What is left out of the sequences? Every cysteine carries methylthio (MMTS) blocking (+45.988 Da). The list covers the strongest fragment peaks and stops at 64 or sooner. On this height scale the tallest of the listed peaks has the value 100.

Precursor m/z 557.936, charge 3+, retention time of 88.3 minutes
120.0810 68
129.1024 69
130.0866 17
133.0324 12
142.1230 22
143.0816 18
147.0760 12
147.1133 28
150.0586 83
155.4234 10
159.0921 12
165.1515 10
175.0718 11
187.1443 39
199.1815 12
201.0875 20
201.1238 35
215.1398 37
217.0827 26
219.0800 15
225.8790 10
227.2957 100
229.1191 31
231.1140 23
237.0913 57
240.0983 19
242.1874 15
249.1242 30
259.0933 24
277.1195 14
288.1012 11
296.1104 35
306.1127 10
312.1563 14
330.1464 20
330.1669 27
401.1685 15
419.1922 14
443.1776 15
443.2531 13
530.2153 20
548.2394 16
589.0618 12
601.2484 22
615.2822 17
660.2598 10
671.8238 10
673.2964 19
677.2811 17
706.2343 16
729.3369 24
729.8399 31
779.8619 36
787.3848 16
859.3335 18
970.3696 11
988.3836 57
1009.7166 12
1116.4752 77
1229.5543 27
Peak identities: 120.0810 imm. F, 129.1024 y1-H2O, 130.0866 y1-NH3, 147.1133 y1, 187.1443 a2, 201.0875 int EA, 201.1238 int DI-CO, 215.1398 b2, 217.0827 int TD, 229.1191 int DI, 242.1874 int IK, 259.0933 int EE, 296.1104 y2, 312.1563 b3-H2O, 330.1669 b3, 443.1776 y3, 443.2531 b4, 530.2153 y4, 601.2484 y5, 615.2822 y10(2+), 671.8238 y11(2+), 729.3369 y12(2+), 729.8399 y12(2+) M+1, 779.8619 y13(2+), 859.3335 y7, 970.3696 y8-H2O, 988.3836 y8, 1116.4752 y9, 1229.5543 y10
Putative peptide: ITDIIKEEEASFCK
Conf.: 99%
PTMs: only the fixed ones
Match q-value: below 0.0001

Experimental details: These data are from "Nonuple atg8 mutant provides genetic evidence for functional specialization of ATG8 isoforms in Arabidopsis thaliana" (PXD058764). This one is from Arabidopsis thaliana. Sample details: strain: Col-0; material: seedlings, 7-day-old; extract: streptavidin pull-down of biotinylated proteins, on-bead trypsin digest. Digestion: trypsin. Mass spectrometer: Orbitrap Exploris 480. Fragmentation method: HCD.